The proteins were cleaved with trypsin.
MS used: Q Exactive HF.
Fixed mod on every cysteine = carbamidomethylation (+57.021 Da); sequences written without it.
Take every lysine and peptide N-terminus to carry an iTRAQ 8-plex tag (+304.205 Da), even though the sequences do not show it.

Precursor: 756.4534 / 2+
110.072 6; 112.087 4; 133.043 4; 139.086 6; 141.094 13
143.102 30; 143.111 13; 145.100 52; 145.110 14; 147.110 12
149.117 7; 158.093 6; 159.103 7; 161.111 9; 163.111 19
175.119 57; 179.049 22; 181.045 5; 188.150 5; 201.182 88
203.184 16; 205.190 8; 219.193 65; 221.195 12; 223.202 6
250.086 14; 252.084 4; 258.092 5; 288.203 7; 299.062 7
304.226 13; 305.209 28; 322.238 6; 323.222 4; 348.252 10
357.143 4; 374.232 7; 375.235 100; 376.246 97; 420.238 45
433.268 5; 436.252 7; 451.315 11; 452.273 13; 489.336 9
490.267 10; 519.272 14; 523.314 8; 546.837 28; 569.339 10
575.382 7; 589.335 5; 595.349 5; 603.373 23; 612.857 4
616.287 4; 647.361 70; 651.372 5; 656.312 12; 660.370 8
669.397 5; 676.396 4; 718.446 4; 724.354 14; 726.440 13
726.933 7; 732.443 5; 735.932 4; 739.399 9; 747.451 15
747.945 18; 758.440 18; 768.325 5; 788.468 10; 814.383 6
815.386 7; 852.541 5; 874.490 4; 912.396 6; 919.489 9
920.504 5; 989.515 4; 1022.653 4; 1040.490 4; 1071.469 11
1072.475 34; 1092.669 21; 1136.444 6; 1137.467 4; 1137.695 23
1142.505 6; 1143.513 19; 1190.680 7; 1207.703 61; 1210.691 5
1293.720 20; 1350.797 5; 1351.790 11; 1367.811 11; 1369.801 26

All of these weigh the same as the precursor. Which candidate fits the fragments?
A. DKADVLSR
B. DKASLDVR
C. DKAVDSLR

Answer C: DKAVDSLR. Matched b and y ions per candidate: 10 for A, 8 for B and 14 for C.

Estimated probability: 0.99
Ions assigned: 112.087 -> Imm-R-17, 158.093 -> y1-17, 175.119 -> y1, 288.203 -> y2, 375.235 -> y3, 420.238 -> b1, 490.267 -> y4, 546.837 -> y7^2, 569.339 -> b5^2, 589.335 -> y5, 612.857 -> b6^2, 660.370 -> y6, 669.397 -> b7^2, 718.446 -> internal KAVD, 747.451 -> precursor-18^2, 747.945 -> precursor-17^2, 852.541 -> b2, 1022.653 -> b4, 1092.669 -> y7